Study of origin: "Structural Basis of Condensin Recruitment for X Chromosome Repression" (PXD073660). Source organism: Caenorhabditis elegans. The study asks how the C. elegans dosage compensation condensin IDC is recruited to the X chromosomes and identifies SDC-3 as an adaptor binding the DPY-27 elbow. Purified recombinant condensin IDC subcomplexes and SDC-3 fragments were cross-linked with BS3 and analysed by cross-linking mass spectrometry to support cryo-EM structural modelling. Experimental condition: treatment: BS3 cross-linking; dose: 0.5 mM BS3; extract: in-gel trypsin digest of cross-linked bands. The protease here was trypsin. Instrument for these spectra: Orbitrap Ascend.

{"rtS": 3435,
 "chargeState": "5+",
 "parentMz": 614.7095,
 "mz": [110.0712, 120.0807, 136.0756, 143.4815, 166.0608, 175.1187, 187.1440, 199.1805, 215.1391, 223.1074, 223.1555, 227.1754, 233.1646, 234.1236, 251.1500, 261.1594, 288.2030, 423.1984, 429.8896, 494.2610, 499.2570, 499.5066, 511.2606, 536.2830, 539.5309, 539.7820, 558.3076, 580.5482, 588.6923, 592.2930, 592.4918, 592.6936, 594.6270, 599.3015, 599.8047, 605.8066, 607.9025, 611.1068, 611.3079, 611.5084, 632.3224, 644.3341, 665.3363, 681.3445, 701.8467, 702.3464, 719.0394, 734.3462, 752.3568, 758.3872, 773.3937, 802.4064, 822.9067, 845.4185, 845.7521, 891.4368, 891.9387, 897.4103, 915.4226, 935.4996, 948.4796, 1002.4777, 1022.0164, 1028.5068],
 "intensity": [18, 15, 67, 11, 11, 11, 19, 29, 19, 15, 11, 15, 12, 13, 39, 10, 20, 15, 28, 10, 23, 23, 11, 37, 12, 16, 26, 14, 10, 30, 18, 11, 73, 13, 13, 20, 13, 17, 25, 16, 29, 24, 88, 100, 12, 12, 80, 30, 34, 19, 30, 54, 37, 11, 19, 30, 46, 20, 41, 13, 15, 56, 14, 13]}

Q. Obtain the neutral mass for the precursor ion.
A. 3068.511 Da, the result of (m/z minus 1.00728) times 5.

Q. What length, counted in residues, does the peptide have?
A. The peptide has 25 residues.

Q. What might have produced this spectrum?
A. IHGDLESYIFLHELDGDKHRYNELR - 99%

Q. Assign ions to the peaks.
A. 681.34 = y_16³⁺ | 719.04 = y_17³⁺ | 594.63 = y_14³⁺ | 136.08 = imm Y | 802.41 = y_19³⁺ | 891.94 = b_15²⁺ | 915.42 = b_8 | 251.15 = b_2 | 822.91 = y_13²⁺ | 536.28 = b_5 | 752.36 = b_7 | 734.35 = b_7-H2O | 773.39 = y_18³⁺ | 891.44 = y_14²⁺ | 632.32 = y_15³⁺ | 429.89 = y_10³⁺ | 558.31 = y_8²⁺ | 611.31 = prec-NH3⁵⁺ | 644.33 = y_10²⁺ | 288.20 = y_2 | 897.41 = b_8-H2O | 758.39 = y_12²⁺ | 845.75 = y_20³⁺ isotope | 110.07 = imm H | 611.11 = prec-H2O⁵⁺ | 611.51 = prec-NH3⁵⁺ isotope | 423.20 = b_4 | 120.08 = imm F | 1028.51 = b_9 | 702.35 = y_11²⁺ isotope | 233.16 = int IF-CO | 701.85 = y_11²⁺ | 845.42 = y_20³⁺ | 223.16 = a_2 | 175.12 = y_1 | 494.26 = y_7²⁺ | 261.16 = int IF

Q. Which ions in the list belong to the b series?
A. b2, b4, b5, b7, b8, b9 and b15.

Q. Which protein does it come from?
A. Condensin complex subunit capg-1 (capg-1, G5EFJ4), residues 992 to 1016.

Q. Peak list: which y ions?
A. y1, y2, y7, y8, y10, y11, y12, y13, y14, y15, y16, y17, y18, y19 and y20.